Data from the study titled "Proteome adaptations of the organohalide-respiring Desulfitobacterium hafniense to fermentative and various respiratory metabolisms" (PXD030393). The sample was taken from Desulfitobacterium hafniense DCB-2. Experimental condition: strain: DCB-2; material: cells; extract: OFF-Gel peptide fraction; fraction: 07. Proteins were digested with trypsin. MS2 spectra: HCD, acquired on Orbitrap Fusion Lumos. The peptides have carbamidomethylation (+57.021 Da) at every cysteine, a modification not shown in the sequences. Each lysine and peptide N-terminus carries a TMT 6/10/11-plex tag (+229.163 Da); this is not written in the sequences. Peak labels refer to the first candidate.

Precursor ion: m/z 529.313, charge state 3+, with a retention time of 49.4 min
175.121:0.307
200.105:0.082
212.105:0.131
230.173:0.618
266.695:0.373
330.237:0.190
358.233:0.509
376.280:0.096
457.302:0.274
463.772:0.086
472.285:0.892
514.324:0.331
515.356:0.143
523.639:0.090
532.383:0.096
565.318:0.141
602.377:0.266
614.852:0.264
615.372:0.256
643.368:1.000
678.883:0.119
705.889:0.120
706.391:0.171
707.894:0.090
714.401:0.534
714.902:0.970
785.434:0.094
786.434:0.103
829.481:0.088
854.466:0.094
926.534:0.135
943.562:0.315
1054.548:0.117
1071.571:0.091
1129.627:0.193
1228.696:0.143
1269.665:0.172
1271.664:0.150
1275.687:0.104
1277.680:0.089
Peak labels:
175.12 y1
532.38 y2
266.70 y2(2+)
943.56 y6
472.29 y6(2+)
1129.63 y8
565.32 y8(2+)
1228.70 y9
614.85 y9(2+)
358.23 b1
457.30 b2
514.32 b3
643.37 b4
854.47 b6
1054.55 b8
515.36 y2-17
829.48 y5-17
926.53 y6-17
463.77 y6-17(2+)
330.24 a1
615.37 a4
523.64 precursor-17(3+)
212.11 PN internal
230.17 intact tag
Best hit: QVGEPNAEKR (99%)
Formula: C62[13C]8H118N18[15N]2O21
Monoisotopic mass: 1584.8989 Da
Intensity explained: 68%
Bonds covered: 7 of 9
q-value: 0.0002
Source protein: Hydro-lyase, Fe-S type, tartrate/fumarate subfamily, alpha subunit (Dhaf_4397, B8FVK0)
Location: 211-220
Species: Desulfitobacterium hafniense
Measured neutral mass: 1584.917 Da